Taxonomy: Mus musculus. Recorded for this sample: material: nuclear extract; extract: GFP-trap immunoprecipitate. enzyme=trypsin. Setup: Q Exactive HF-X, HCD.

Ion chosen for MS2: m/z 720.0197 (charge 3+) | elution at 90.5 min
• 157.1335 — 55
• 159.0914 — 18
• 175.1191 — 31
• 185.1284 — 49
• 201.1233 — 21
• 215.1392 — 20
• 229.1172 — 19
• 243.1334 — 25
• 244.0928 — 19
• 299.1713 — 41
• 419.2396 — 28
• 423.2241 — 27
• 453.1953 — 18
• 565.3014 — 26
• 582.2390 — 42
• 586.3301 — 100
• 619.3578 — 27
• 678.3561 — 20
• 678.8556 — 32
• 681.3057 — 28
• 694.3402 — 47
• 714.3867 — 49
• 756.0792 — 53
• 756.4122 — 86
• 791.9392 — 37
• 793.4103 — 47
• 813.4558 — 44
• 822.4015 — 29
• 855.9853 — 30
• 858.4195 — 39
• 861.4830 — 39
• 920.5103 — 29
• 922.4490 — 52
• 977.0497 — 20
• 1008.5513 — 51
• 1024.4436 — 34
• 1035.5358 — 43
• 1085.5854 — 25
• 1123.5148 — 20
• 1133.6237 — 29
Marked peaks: y3 at 423.2241, y5 at 565.3014, y6 at 694.3402, y7 at 793.4103, y8 at 922.4490, y9 at 1035.5358, y15^2 at 858.4195, b2 at 185.1284, b9 at 1024.4436, b10 at 1123.5148, a2 at 157.1335, int. EEPP at 453.1953, int. PPEEE at 582.2390, int. PPEEEV at 681.3057
Best match: ALEEPPEEEVLEVEAAFEK (99%)
Precursor mass error: +0.4 ppm; Explained intensity: 36%; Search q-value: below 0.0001; Protein's organism: Mus musculus; Observed mass: 2157.037 Da